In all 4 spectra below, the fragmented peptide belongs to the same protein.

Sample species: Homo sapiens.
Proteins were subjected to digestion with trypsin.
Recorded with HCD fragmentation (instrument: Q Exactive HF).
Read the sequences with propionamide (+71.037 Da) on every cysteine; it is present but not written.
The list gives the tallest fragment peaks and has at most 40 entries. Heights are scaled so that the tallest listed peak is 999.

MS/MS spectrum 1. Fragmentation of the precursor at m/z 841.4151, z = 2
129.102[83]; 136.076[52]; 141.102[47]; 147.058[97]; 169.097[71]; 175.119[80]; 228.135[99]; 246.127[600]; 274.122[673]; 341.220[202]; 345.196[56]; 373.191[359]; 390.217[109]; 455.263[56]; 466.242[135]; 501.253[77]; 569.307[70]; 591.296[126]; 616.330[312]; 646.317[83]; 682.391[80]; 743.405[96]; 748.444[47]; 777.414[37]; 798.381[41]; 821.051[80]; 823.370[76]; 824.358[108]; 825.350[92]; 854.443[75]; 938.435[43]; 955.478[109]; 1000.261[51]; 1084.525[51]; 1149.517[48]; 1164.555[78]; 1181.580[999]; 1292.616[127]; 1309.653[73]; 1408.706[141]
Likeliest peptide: CVVQPETGDLNNPPK (0.99)
Peak identities: y3 at 341.220; y4 at 455.263; y5 at 569.307; y6 at 682.391; y8 at 854.443; y9 at 955.478; y10 at 1084.525; y11 at 1181.580; y11++ at 591.296; y12 at 1309.653; y13 at 1408.706; b2 at 274.122; b3 at 373.191; b4 at 501.253; y1-H2O at 129.102; y11-NH3 at 1164.555; y12-NH3 at 1292.616; y12-H2O++ at 646.317; a1 at 147.058; a2 at 246.127; a3 at 345.196; int VQ at 228.135

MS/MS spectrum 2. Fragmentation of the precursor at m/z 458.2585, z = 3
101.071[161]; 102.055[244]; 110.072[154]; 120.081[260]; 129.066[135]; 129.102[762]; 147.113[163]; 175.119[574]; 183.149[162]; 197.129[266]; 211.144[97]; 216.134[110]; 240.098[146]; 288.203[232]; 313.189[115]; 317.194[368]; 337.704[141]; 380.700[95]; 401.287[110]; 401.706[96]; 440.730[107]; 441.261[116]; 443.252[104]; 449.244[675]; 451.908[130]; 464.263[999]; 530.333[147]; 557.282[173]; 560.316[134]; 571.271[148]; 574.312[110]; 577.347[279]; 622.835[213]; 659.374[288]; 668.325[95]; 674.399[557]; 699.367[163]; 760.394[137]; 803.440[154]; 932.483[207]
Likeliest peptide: KPSKEEPLFAAR (0.99)
Peak identities: y1 at 175.119; y3 at 317.194; y4 at 464.263; y5 at 577.347; y6 at 674.399; y6++ at 337.704; y7 at 803.440; y8 at 932.483; y10++ at 574.312; y11++ at 622.835; b3 at 313.189; b6 at 699.367; y5-NH3 at 560.316; int PL-CO at 183.149; int PL at 211.144; int SK at 216.134; int PSKEE at 571.271; int PSKEEP at 668.325; imm(E) at 102.055; imm(F) at 120.081

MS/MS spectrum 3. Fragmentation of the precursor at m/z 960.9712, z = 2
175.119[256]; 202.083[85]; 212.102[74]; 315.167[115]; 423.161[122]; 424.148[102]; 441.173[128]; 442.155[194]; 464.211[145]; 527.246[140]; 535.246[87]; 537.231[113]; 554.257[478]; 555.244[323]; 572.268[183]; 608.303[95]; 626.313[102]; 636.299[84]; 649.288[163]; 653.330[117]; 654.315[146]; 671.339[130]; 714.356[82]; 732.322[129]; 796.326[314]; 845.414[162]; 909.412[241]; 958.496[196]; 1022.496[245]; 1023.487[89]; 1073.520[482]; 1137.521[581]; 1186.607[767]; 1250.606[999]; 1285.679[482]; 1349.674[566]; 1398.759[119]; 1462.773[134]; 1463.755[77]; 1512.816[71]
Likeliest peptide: EGASNLVIDLIM[+15.9949]NASSDR (0.99)
Peak identities: y1 at 175.119; y4 at 464.211; y5 at 535.246; y6 at 649.288; y7 at 796.326; y8 at 909.412; y9 at 1022.496; y10 at 1137.521; y11 at 1250.606; y12 at 1349.674; b6 at 572.268; b7 at 671.339; y8-CH4SO at 845.414; y9-CH4SO at 958.496; y10-CH4SO at 1073.520; y11-CH4SO at 1186.607; y12-CH4SO at 1285.679; y13-CH4SO at 1398.759; b5-H2O at 441.173; b5-NH3 at 442.155; b6-H2O at 554.257; b6-NH3 at 555.244; b7-H2O at 653.330; b7-NH3 at 654.315; int SN at 202.083; int SNL at 315.167

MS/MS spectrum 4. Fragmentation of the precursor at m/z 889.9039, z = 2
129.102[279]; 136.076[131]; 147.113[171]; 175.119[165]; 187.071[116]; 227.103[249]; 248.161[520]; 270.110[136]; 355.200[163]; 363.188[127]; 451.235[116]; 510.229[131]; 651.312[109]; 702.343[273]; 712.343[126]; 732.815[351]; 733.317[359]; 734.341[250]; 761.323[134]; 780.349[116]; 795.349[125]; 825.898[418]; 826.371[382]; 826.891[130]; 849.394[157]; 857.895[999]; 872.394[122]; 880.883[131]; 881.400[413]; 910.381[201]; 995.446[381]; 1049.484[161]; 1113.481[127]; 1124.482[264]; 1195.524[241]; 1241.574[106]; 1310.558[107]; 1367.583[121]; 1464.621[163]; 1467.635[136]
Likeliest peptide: [-17.0265]-QAEPEKEDIM[+15.9949]VM[+15.9949]DTK (0.90)
Peak identities: y1 at 147.113; y2 at 248.161; y3 at 363.188; y9 at 1113.481; y10 at 1241.574; y12++ at 734.341; b7 at 795.349; b8 at 910.381; y1-H2O at 129.102; y9-CH4SO at 1049.484; y12-CH4SO++ at 702.343; b13-CH4SO at 1467.635; precursor-CH4SO++ at 857.895; precursor-H2O++ at 880.883; int PEK at 355.200

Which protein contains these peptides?
Inositol 1,4,5-trisphosphate-gated calcium channel ITPR1 (ITPR1, Q14643).